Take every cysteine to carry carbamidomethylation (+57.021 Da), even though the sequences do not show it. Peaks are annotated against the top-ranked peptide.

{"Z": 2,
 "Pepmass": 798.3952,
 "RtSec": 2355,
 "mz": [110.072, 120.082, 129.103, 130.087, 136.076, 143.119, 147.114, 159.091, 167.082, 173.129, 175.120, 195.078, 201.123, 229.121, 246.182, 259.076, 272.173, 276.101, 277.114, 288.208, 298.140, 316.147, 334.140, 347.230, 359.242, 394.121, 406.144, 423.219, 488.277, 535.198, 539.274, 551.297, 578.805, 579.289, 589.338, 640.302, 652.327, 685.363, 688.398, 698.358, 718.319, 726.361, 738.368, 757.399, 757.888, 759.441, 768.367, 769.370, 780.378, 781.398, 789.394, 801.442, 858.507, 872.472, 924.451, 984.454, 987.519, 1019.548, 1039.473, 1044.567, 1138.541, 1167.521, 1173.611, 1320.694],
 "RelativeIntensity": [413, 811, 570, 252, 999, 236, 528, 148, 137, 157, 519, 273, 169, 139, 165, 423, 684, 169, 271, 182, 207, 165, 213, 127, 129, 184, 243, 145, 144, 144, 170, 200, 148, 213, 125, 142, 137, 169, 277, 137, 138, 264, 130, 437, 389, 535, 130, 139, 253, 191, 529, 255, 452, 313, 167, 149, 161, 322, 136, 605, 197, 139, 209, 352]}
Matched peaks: immonium F = 120.082, y1 = 175.120, b2-NH3 = 259.076, b2 = 276.101, y2 = 288.208, internal FEG = 334.140, y3 = 359.242, b3-NH3 = 406.144, y4 = 488.277, y11-NH3(2+) = 578.805, y12-NH3(2+) = 652.327, y6 = 688.398, y7 = 759.441, precursor-H2O(2+) = 789.394, y8 = 858.507, y10 = 1044.567, y11 = 1173.611, y12 = 1320.694
Best hit: QM[Oxidation]FEGEVASLEALR (confidence 99%)
Modifications: oxidation on M2
Chemical formula: C68H110N18O24S
Mass error: +6.1 ppm
Explained intensity: 35%
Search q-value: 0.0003
Protein: Fructosamine-3-kinase (FN3K, Q9H479)
Residues: 50-63
Order taken from the database: Q1-M2, G5-E6, S9-L10

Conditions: The biological material was derived from Homo sapiens. Experimental condition: material: kidney biopsy, formalin-fixed paraffin-embedded; clinical group: focal segmental glomerulosclerosis (children). The protease used was trypsin. Acquisition: HCD on Q Exactive HF.